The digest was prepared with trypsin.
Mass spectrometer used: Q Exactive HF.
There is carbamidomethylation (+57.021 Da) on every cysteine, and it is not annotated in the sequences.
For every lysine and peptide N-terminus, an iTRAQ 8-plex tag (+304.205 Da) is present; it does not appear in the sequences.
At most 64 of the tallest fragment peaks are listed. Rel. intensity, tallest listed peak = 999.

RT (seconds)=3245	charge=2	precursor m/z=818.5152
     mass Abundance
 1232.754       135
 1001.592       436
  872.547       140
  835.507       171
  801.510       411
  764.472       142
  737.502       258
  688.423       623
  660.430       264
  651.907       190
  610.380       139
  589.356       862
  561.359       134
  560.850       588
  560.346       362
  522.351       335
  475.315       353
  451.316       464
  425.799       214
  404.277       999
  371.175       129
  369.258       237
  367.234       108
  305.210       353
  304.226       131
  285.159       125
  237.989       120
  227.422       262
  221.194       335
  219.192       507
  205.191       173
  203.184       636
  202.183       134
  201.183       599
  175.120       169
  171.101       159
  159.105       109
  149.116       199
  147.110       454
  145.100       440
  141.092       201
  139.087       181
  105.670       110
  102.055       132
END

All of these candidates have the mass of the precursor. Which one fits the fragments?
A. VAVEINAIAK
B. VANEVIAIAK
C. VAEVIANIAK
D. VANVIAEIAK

D - VANVIAEIAK.

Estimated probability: 0.99
Peak labels: 102.06 immonium E, 305.21 whole tag, 404.28 b1, 451.32 y1, 475.32 b2, 522.35 y2, 561.36 a3, 589.36 b3, 660.43 a4, 688.42 b4, 764.47 y4, 801.51 b5, 835.51 y5, 872.55 b6, 1001.59 b7, 1232.75 y9